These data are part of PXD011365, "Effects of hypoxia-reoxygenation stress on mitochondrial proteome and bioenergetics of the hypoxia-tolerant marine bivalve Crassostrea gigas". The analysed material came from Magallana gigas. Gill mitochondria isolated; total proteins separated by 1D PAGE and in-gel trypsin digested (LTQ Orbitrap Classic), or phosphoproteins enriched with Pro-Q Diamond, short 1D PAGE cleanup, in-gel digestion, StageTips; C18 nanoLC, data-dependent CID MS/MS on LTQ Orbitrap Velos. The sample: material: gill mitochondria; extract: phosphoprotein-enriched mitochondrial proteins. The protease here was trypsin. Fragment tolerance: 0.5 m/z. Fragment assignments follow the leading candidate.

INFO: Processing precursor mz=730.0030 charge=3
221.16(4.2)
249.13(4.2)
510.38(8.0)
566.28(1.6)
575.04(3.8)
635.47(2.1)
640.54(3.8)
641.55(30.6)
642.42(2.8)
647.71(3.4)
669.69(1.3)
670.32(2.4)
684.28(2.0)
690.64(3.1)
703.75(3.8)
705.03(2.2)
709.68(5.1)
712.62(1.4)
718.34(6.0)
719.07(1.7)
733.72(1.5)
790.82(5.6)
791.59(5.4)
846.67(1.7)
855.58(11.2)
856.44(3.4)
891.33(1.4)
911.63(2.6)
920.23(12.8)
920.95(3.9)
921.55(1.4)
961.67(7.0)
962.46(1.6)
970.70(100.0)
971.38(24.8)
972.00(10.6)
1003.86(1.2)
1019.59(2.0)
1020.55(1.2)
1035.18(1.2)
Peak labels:
a2 221.16
b2 249.13
y9(2+) 510.38
y10(2+) 575.04
y11(2+) 640.54
y16-18(3+) 641.55
y13(2+) 790.82
y14(2+) 855.58
y15(2+) 920.23
y16(2+) 970.70
y9 1019.59
y9 iso1 1020.55
Assignment: TFTEEDWMEPEKLNAYGK - high
Modifications: none; Formula: C98H142N22O33S; Monoisotopic mass: 2186.9830 Da; Error: +1.9 ppm; Intensity explained: 64%; Order not fixed by the main ion series: T1-F2, D6-W7, P10-K18